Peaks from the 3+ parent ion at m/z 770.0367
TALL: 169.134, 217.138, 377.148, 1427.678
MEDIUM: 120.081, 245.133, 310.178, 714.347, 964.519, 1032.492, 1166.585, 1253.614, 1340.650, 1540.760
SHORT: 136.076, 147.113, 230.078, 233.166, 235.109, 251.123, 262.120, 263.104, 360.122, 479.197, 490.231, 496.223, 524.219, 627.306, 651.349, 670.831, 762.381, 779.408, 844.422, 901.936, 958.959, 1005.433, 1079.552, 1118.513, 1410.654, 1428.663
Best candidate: LMFNDFLSSSSDK(cam)QNNLYK 90%
Mods: carbamidomethylation on K13
Calculated monoisotopic mass: 2307.0841 Da
Share of listed intensity explained: 78%
Bonds covered: 15 of 18
Protein: Hydroxymethylglutaryl-CoA synthase, mitochondrial (Hmgcs2, P54869)
Residues: 315-333
Protein's organism: Mus musculus
Observed mass: 2307.088 Da
Peak assignments:
147.113,y1 +K
310.178,y2 +Y
651.349,y5 +NNL
779.408,y6 +Q
964.519,y7 +K(cam)
1079.552,y8 +D
1166.585,y9 +S
1253.614,y10 +S
627.306,y10 2+
1340.650,y11 +S
670.831,y11 2+
1427.678,y12 +S
714.347,y12 2+
1540.760,y13 +L
844.422,y14 2+ +F
901.936,y15 2+ +D
958.959,y16 2+ +N
1032.492,y17 2+ +F
245.133,b2 +LM
762.381,y6-NH3
1410.654,y12-NH3
217.138,a2
230.078,internal ND
235.109,internal DF-CO
262.120,internal FN
263.104,internal DF
377.148,internal FND
490.231,internal NDFL
524.219,internal FNDF
120.081,imm F
136.076,imm Y

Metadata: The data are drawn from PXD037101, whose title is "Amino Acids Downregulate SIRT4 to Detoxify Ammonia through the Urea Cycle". Taxon: Mus musculus. The study asks how amino acids regulate ammonia removal and shows that SIRT4 removes lysine carbamylation from ornithine transcarbamylase (OTC K307) to inactivate it. These two runs are carbamyl-lysine-enriched peptide analyses of mouse liver, used to screen for carbamylated proteins. The protein sample was treated with trypsin for digestion. MS2 spectra: HCD, acquired on Orbitrap Fusion Lumos.